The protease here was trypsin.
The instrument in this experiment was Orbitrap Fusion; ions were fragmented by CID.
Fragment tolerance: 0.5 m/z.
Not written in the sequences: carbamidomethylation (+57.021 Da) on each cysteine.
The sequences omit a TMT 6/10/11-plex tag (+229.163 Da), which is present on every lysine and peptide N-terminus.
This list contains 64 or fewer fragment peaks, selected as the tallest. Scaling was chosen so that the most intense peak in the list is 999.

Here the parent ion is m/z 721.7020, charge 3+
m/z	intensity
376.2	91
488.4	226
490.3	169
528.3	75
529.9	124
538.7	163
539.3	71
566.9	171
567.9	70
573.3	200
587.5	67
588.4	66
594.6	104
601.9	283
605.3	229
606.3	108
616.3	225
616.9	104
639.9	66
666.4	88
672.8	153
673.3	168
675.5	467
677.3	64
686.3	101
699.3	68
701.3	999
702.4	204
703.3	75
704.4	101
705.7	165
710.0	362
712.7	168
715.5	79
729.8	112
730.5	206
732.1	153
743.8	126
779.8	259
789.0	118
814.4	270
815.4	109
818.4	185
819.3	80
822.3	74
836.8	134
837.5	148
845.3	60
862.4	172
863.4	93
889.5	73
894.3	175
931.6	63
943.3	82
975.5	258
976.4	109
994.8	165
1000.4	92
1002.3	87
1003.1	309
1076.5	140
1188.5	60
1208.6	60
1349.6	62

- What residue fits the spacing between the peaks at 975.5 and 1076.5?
  The spacing of 101.0 matches threonine (T), whose residue mass is 101.0.

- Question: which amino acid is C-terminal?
  Arginine, written R.

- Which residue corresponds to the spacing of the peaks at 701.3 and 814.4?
  The spacing comes out at 113.1. That corresponds to leucine or isoleucine (L/I), residue mass 113.1.

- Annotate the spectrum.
  - y6, 701.3
- y7, 814.4
- y8, 943.3
- y9, 1000.4
- y11, 1188.5
- y11²⁺, 594.6
- y15²⁺, 818.4
- b3, 528.3
- b5, 699.3
- b6, 862.4
- b7, 975.5
- b8, 1076.5
- b11, 1349.6
- b11²⁺, 675.5
- b12²⁺, 732.1
- b6-NH3, 845.3
- b9-H2O²⁺, 573.3
- b10-H2O²⁺, 601.9
- b11-H2O²⁺, 666.4
- y6 13C, 702.4
- y7 13C, 815.4
- b6 13C, 863.4
- b7 13C, 976.4

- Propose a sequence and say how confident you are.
  NAIGNYITSGELPDENAR 0.99

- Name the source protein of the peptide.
  AMP nucleosidase (amn, P0AE13), residues 30 to 47.

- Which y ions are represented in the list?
  y6, y7, y8, y9, y11 and y15.

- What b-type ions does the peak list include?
  b3, b5, b6, b7, b8, b11 and b12.